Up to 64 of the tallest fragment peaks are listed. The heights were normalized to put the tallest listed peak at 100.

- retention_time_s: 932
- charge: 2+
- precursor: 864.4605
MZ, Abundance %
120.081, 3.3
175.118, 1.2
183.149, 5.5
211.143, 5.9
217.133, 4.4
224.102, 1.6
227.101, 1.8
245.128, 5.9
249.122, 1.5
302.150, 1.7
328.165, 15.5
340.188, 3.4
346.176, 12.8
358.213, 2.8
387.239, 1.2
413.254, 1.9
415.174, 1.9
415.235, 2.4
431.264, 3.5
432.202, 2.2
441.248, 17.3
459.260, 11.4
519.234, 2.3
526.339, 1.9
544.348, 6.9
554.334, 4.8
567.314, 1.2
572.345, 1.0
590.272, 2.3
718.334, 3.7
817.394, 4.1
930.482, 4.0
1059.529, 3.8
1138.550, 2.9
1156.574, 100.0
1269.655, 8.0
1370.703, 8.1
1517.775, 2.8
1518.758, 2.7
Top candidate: LPFTIPELVQASPC[Carbamidomethyl]R (99%)
Formula: C78H126N20O22S
Monoisotopic mass: 1726.9076 Da
Share of listed intensity explained: 95%
Bonds covered: 12 of 14
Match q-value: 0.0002
Interpreted peaks: 120.081 imm. F; 175.118 y1; 183.149 a2; 211.143 b2; 217.133 PF-CO internal; 227.101 PE internal; 245.128 PF internal; 249.122 FT internal; 328.165 PFT-H2O internal; 340.188 IPE internal; 346.176 PFT internal; 358.213 b3; 415.174 y3-NH3; 431.264 a4; 432.202 y3; 441.248 b4-H2O; 459.260 b4; 519.234 y4; 544.348 a5; 554.334 b5-H2O; 567.314 PELVQ internal; 572.345 b5; 590.272 y5; 718.334 y6; 817.394 y7; 930.482 y8; 1059.529 y9; 1138.550 y10-H2O; 1156.574 y10; 1269.655 y11; 1370.703 y12; 1517.775 y13

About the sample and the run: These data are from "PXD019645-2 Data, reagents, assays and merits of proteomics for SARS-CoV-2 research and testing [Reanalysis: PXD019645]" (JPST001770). Proteolytic enzyme: trypsin. The measurements were made on Orbitrap Fusion Lumos.